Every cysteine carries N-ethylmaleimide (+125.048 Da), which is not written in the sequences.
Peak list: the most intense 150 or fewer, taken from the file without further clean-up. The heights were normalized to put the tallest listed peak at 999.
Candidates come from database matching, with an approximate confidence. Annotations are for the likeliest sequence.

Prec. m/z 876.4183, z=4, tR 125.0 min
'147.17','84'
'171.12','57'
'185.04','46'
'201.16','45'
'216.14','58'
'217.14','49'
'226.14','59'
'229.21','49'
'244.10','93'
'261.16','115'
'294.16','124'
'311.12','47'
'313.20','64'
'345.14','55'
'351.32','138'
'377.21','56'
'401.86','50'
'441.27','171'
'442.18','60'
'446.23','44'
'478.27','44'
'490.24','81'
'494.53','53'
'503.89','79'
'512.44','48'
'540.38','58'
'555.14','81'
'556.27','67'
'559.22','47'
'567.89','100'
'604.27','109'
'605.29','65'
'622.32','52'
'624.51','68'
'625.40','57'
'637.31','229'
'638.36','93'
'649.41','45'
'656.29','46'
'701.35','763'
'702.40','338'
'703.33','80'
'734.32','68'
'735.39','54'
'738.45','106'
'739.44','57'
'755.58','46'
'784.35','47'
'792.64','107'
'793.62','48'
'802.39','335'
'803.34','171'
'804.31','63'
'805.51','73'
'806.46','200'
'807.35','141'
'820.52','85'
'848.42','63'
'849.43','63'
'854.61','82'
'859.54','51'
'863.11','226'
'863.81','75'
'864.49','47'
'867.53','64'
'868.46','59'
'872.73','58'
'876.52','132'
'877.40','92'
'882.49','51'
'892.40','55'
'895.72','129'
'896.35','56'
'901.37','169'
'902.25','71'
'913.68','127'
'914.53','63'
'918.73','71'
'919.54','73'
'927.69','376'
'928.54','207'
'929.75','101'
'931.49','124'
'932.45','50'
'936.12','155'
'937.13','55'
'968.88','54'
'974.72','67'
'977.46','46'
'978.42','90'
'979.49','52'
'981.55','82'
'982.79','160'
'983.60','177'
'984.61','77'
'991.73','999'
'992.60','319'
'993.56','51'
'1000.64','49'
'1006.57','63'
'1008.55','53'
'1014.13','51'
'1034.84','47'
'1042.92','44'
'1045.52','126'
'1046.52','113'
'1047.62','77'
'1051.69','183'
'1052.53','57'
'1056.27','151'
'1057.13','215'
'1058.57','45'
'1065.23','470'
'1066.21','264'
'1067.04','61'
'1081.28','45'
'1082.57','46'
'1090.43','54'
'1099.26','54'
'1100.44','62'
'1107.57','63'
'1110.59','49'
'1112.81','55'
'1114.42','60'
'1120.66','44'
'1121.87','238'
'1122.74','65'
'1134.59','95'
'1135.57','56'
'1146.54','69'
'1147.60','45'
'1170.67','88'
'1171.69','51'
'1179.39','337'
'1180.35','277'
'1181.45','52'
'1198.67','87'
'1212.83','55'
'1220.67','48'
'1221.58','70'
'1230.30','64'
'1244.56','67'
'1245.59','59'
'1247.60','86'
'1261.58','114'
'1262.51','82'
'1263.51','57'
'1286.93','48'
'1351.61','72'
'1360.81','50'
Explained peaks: 147.17 y1 +K; 294.16 y2 +M[+15.9949]; 441.27 y3 +F; 604.27 y4 +Y; 701.35 y5 +P; 351.32 y5(2+); 802.39 y6 +T; 931.49 y7 +E; 1045.52 y8 +N; 1146.54 y9 +T; 1261.58 y10 +D; 171.12 b1 +[+42.0106]-K; 734.32 b6; 805.51 b7 +A; 892.40 b8 +S; 1134.59 b10 +NQ; 567.89 b10(2+); 1247.60 b11 +L; 1360.81 b12 +I; 806.46 b14(2+) +NH; 863.11 b15(2+) +I; 927.69 b16(2+) +E; 991.73 b17(2+) +Q; 1065.23 b18(2+) +F; 1121.87 b19(2+) +L; 1179.39 b20(2+) +D; 901.37 b23(3+) +TNE; 1056.27 b18-H2O(2+); 978.42 a9; 442.18 y3 isotope; 702.40 y5 isotope; 803.34 y6 isotope; 932.45 y7 isotope; 1135.57 b10 isotope; 1147.60 y9 isotope; 1262.51 y10 isotope
Peptide: [+42.0106]-KASFEEASNQLINHIEQFLDTNETPYFM[+15.9949]K (80%)

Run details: Species in the dataset: Homo sapiens and Mus musculus. Sample details: extract: in-gel tryptic digest. Digestion protease: trypsin. Run on Orbitrap Fusion Lumos, fragmented with HCD. Fragment masses are of low resolution, good to about 0.5 m/z.